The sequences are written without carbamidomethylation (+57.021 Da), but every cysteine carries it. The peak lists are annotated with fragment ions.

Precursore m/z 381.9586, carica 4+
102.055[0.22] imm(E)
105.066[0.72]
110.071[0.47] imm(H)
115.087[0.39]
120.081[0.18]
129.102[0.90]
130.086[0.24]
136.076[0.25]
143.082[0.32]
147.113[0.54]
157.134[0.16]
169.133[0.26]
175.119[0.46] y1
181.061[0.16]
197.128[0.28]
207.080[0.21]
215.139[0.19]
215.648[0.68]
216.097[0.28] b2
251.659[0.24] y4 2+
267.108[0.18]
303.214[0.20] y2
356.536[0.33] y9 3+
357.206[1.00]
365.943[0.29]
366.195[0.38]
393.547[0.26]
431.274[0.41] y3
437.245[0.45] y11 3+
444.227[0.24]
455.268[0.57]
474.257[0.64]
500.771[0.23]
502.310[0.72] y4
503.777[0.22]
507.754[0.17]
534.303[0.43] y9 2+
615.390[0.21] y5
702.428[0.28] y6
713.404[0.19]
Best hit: SQLEHEVSLAQKR
ID confidence: 0.99
Could also be: -
Elemental formula: C64H109N21O22 | Monoisotopic mass: 1523.8056 Da | Precursor mass error: -0.2 ppm | Explained intensity: 32% | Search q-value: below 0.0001

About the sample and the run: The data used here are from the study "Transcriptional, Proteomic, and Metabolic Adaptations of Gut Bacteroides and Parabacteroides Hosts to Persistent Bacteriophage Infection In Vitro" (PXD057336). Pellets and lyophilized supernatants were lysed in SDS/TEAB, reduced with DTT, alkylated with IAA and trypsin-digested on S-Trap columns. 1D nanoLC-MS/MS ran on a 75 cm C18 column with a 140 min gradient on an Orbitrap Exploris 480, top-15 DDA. The peptides result from digestion with trypsin. Instrument used: Orbitrap Exploris 480. Fragmentation used: HCD.